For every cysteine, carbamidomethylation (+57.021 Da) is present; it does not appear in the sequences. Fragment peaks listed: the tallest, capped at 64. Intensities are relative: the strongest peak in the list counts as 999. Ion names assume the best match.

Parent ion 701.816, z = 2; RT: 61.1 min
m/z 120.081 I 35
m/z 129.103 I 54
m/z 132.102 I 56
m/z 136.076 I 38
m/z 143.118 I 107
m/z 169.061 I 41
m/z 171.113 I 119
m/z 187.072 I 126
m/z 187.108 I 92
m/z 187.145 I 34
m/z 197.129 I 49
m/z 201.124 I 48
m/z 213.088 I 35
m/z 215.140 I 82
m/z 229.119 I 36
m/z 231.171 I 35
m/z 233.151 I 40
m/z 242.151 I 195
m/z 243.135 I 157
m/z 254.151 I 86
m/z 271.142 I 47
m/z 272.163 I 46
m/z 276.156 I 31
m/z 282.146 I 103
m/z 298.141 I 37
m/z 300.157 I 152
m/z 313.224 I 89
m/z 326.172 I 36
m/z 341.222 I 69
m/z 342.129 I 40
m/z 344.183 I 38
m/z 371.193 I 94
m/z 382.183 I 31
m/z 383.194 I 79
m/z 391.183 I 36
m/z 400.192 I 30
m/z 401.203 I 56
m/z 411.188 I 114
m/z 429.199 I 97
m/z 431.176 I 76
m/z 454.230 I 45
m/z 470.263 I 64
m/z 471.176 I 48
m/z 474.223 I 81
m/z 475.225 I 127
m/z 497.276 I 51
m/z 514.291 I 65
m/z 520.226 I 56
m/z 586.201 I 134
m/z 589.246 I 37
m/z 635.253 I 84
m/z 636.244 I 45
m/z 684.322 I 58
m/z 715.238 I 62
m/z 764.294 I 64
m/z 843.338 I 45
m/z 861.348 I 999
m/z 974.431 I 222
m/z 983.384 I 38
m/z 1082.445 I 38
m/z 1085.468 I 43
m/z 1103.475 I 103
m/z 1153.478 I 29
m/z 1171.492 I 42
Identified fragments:
861.348: y7
974.431: y8
243.135: int(LE)
300.157: b3
586.201: int(PEDED)
187.072: b2
171.113: int(GL)
411.188: b4-H2O
143.118: int(GL-CO)
282.146: b3-H2O
1103.475: y9
429.199: b4
635.253: y5
215.140: int(LE-CO)
431.176: y7++
764.294: y6
715.238: int(PEDEDE)
401.203: a4
520.226: y4
129.103: y1-H2O
471.176: int(PEDE)
272.163: a3
843.338: y7-H2O
1085.468: y9-H2O
169.061: b2-H2O
342.129: int(PED)
391.183: y3
276.156: y2
Candidate sequences:
#1 EGLELPEDEDEK (confidence 99%)
Mods: none
Monoisotopic mass: 1401.6147 Da
Matched intensity: 62%
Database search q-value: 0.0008
Stretches of unproven order: E1-G2, E11-K12

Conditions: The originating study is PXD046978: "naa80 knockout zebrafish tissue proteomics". The sample was obtained from Danio rerio. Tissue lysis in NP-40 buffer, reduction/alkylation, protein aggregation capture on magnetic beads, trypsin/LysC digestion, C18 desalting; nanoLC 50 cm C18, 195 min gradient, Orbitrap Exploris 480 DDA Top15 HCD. Conditions of this sample: material: gut; genotype: wild type. Digestion protease: trypsin. Acquisition: HCD on Orbitrap Exploris 480.